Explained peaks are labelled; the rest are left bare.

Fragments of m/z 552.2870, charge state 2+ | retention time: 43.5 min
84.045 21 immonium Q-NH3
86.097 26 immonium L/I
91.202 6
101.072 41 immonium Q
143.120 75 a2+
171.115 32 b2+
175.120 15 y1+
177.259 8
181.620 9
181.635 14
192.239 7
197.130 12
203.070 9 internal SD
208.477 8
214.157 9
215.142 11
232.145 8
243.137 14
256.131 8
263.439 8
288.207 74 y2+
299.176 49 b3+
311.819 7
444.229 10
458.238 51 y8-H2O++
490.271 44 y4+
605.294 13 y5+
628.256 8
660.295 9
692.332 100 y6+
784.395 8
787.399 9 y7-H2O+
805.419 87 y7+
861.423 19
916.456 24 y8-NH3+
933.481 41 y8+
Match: AVQLSDSDLR
Est. probability: 0.99
Not ruled out: n/a
PTMs: none
Theoretical neutral mass: 1102.5619 Da
Bonds covered: 7 of 9
Neutral mass: 1102.559 Da
Order not shown by the fragments: A1-V2, S7-D8

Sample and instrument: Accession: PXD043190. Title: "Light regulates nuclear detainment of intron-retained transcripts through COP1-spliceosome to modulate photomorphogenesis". The material is from Arabidopsis thaliana. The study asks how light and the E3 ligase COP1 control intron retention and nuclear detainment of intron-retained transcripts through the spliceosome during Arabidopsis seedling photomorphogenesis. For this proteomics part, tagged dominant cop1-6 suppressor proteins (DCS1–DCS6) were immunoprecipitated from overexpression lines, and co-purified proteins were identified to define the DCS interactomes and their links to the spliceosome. Sample details: genotype: DCS1 overexpression (YFP tag); treatment: immunoprecipitation bait DCS1 (YFP tag). The proteins were cleaved with trypsin. These are HCD spectra acquired on Orbitrap Fusion.